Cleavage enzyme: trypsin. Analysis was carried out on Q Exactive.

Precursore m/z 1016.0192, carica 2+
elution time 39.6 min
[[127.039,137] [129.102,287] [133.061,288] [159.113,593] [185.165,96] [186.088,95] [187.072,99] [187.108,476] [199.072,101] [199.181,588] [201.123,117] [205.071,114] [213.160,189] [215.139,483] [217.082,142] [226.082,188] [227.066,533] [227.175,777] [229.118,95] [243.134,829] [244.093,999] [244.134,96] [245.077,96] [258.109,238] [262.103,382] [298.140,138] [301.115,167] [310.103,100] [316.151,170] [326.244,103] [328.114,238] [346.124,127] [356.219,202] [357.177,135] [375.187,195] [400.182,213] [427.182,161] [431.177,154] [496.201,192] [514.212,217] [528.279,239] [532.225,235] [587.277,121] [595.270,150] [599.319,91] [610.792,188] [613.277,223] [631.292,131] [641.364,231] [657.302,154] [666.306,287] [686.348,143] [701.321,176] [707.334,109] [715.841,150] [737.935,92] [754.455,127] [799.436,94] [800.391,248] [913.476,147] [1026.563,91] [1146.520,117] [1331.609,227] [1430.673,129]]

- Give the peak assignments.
  133.06 y1, 262.10 y2, 375.19 y3, 187.11 b2, 316.15 b3, 431.18 b4, 532.23 b5, 631.29 b6, 1146.52 b11, 1331.61 b13, 666.31 b13^2+, 1430.67 b14, 715.84 b14^2+, 244.09 y2-H2O, 245.08 y2-NH3, 357.18 y3-H2O, 298.14 b3-H2O, 514.21 b5-H2O, 613.28 b6-H2O, 657.30 b13-H2O^2+, 707.33 b14-NH3^2+, 159.11 a2, 301.12 int(DGQ), 326.24 int(VIL), 328.11 int(EDT-H2O), 346.12 int(EDT), 356.22 int(LLE), 400.18 int(DGQV)

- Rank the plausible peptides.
  #1 SVEDTVNSAKDGQVILLEN, very high

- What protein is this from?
  Phosphoglycerate kinase (AA0117_g309, A0A177DQW9, Alternaria alternata), residues 103 to 121.